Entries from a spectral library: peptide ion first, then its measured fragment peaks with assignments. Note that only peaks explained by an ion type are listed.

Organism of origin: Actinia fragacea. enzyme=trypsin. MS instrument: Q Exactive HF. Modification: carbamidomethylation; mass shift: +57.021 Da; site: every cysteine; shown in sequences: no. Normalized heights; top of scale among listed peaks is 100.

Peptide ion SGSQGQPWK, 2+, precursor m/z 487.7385
101.071(22.7) [imm. Q]
117.066(25.5) [a2]
129.102(37.6) [y1-H2O]
130.086(28.2) [y1-NH3]
145.060(46.5) [b2]
147.112(46.7) [y1]
159.091(4.7) [imm. W]
186.087(13.7) [int. QG]
198.087(6.3) [int. SQ-H2O]
204.097(5.1) [a3]
214.082(11.2) [b3-H2O]
216.097(17.1) [int. SQ]
226.118(4.8) [int. QP]
232.092(10.1) [b3]
255.108(9.9) [int. GSQ-H2O]
256.144(18.2) [int. PW-CO]
273.119(5.0) [int. GSQ]
284.138(32.8) [int. PW]
333.191(22.1) [y2]
342.140(6.5) [b4-H2O]
430.244(100.0) [y3]
435.213(4.8) [y8-H2O^2]
527.219(4.9) [b6-H2O]
541.275(10.2) [y4-NH3]
598.295(5.0) [y5-NH3]
615.323(65.9) [y5]
726.356(29.4) [y6-NH3]
743.385(11.3) [y6]
830.414(19.9) [y7]
887.435(9.9) [y8]
Estimated confidence: confident

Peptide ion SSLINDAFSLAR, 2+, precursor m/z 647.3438
120.080(9.2) [imm. F]
147.076(6.4) [a2]
175.070(8.5) [b2]
175.118(14.4) [y1]
201.122(7.3) [int. SL]
270.143(52.0) [b3-H2O]
288.153(24.0) [b3]
343.160(5.2) [int. IND]
446.269(18.4) [y4]
593.336(15.5) [y5]
664.373(27.0) [y6]
779.400(23.8) [y7]
876.422(8.1) [y8-NH3]
893.441(100.0) [y8]
989.501(6.9) [y9-NH3]
1006.531(27.6) [y9]
1119.613(7.4) [y10]
Estimated confidence: confident

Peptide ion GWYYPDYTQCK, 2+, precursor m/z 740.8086
101.071(10.2) [imm. Q]
129.102(21.3) [y1-H2O]
133.042(12.7) [imm. C(cam)]
136.075(69.6) [imm. Y]
147.112(10.7) [y1]
159.091(9.3) [imm. W]
213.085(10.6) [int. PD]
216.113(27.0) [a2]
244.107(87.7) [b2]
290.113(13.8) [y2-NH3]
307.142(20.0) [y2]
376.148(9.3) [int. YPD]
407.170(27.6) [b3]
418.176(8.2) [y3-NH3]
435.198(9.8) [y3]
456.199(21.7) [y7^2]
536.249(17.7) [y4]
699.311(18.9) [y5]
911.388(100.0) [y7]
1074.451(24.4) [y8]
1237.521(12.1) [y9]
Estimated confidence: probable